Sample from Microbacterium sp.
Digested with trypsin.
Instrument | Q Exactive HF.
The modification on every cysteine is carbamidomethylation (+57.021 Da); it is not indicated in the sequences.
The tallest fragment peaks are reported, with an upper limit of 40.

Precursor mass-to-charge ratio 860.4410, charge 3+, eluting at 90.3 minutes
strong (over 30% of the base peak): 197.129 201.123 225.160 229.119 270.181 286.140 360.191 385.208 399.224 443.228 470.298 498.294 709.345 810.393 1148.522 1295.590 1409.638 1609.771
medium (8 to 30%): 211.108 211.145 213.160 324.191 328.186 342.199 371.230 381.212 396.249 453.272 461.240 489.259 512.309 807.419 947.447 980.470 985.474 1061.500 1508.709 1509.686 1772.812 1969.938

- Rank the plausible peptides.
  {"IGVEVLPVYTVNFSNHTGYGAWR": "firm, 99%"}

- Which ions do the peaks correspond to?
  197.129	internal PV
201.123	internal TV
211.108	internal VE-H2O
211.145	internal LP
213.160	internal VL
229.119	internal VE
270.181	b3
286.140	internal GVE
328.186	internal VEV
360.191	internal PVY
371.230	a4
381.212	b4-H2O
385.208	internal GVEV
399.224	b4
461.240	internal PVYT
470.298	a5
489.259	y4
498.294	b5
709.345	y6
810.393	y7
947.447	y8
1061.500	y9
1148.522	y10
1295.590	y11
1409.638	y12
1508.709	y13
1609.771	y14
1772.812	y15

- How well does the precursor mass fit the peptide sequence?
  Calculated m/z 860.4396 implies an error of +1.7 ppm.